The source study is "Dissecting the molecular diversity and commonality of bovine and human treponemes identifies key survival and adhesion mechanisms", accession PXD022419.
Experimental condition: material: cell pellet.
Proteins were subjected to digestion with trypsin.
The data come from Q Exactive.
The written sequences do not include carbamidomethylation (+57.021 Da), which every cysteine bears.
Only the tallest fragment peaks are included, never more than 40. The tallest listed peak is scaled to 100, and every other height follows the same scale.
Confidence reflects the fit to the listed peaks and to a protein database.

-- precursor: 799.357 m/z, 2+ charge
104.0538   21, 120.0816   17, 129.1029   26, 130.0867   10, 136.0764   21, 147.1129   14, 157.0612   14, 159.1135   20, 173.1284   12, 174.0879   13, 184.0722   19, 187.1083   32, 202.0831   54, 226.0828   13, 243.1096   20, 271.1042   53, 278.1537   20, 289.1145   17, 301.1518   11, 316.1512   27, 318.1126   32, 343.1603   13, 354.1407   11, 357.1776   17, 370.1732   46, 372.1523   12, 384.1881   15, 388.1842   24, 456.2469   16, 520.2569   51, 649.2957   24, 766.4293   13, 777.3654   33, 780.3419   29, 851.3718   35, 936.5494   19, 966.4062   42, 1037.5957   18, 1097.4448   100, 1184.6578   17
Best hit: VSNSIMDAMENQMK
Certainty: 0.99
Alternatives: n/a
Calculated monoisotopic mass: 1596.6946 Da
Intensity explained: 73%
Backbone bonds with an ion: 11 of 13
Protein match: Paraslipin (FUT82_15250, A0A0B7GXI6)
Protein positions: 174-187
Stretches of unproven order: V1-S2, N11-Q12
Explained peaks:
104.0538   21 (M immonium), 120.0816   17 (?), 129.1029   26 (y(1)-H2O), 130.0867   10 (y(1)-NH3), 136.0764   21 (?), 147.1129   14 (y(1)), 157.0612   14 (?), 159.1135   20 (a(2)), 173.1284   12 (?), 174.0879   13 (int. SN-CO), 184.0722   19 (int. SN-H2O), 187.1083   32 (b(2)), 202.0831   54 (int. SN), 226.0828   13 (?), 243.1096   20 (int. NQ), 271.1042   53 (int. SNS-H2O), 278.1537   20 (y(2)), 289.1145   17 (int. SNS), 301.1518   11 (b(3)), 316.1512   27 (?), 318.1126   32 (int. MDA), 343.1603   13 (?), 354.1407   11 (int. ENQ-H2O), 357.1776   17 (?), 370.1732   46 (b(4)-H2O), 372.1523   12 (int. ENQ), 384.1881   15 (?), 388.1842   24 (b(4)), 456.2469   16 (?), 520.2569   51 (y(4)), 649.2957   24 (y(5)), 766.4293   13 (?), 777.3654   33 (?), 780.3419   29 (y(6)), 851.3718   35 (y(7)), 936.5494   19 (?), 966.4062   42 (y(8)), 1037.5957   18 (?), 1097.4448   100 (y(9)), 1184.6578   17 (?)